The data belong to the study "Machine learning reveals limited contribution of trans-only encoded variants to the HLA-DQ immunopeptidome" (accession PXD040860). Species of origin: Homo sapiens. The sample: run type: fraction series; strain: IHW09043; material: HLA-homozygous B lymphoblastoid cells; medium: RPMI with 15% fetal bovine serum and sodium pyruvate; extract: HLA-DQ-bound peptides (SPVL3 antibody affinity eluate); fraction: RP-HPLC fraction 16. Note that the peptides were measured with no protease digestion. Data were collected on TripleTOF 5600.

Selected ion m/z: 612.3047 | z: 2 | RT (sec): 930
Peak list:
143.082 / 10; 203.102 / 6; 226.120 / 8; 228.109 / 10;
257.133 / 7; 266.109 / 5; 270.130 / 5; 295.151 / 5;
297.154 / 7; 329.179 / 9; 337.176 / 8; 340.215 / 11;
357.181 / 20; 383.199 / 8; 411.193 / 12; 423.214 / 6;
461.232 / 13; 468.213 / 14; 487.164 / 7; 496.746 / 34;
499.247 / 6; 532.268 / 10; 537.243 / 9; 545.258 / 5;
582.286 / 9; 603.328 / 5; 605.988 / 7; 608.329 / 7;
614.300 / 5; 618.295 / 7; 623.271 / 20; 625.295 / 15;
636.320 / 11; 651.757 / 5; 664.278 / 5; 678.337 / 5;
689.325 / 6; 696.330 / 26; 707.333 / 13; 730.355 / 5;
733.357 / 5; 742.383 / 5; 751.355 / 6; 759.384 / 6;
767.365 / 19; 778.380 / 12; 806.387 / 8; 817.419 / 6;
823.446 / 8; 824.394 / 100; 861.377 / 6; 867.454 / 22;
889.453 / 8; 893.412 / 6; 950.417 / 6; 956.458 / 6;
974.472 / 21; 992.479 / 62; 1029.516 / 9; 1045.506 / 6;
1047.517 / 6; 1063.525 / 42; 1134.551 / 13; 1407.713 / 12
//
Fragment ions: y12 = 867.454; b4 = 357.181; b8 = 625.295; b9 = 696.330; b10 = 767.365; b11 = 824.394; b13 = 992.479; b14 = 1063.525; b15 = 1134.551; y2-H2O = 143.082; b9-H2O = 678.337; b11-H2O = 806.387; b13-H2O = 974.472; b14-H2O = 1045.506; a4 = 329.179; internal-AGP = 226.120; internal-AAGP = 297.154; internal-PGGGAA = 411.193
Interpretation: LGGEPGGGAAGPAAAA
Estimated confidence: secure, 99%
Mods: none
Calculated mass: 1222.5942 Da
Intensity explained: 52%
Bonds covered: 8 of 15
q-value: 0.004
Neutral mass: 1222.595 Da
Order not shown by the fragments: L1-E4, P5-G8, P12-A13